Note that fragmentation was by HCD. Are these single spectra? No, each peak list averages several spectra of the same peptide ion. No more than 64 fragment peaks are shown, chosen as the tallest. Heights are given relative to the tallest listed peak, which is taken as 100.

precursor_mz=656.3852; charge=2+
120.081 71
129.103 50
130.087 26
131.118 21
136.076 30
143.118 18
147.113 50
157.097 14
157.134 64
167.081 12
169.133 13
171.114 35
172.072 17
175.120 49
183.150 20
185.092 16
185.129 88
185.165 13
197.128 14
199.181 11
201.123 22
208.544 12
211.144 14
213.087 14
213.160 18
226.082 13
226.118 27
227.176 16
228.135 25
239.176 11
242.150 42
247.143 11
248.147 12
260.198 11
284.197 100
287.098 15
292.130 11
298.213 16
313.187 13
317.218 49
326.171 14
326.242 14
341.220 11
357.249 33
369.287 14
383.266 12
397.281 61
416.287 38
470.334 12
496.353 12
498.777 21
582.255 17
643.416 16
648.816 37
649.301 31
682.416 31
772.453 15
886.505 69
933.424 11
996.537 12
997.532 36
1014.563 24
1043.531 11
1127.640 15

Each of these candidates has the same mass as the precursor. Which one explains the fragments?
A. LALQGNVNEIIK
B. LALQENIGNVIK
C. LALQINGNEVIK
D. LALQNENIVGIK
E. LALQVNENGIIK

Answer: D
Matched b and y ions per candidate: 7 for A, 8 for B, 7 for C, 11 for D and 7 for E.

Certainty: firm, 99%
Assigned peaks: 147.113 y1; 260.198 y2; 317.218 y3; 416.287 y4; 643.416 y6; 772.453 y7; 886.505 y8; 1014.563 y9; 1127.640 y10; 185.129 b2; 298.213 b3; 129.103 y1-H2O; 130.087 y1-NH3; 996.537 y9-H2O; 997.532 y9-NH3; 498.777 y9-H2O++; 157.134 a2; 313.187 int. ALQ; 383.266 int. IVGI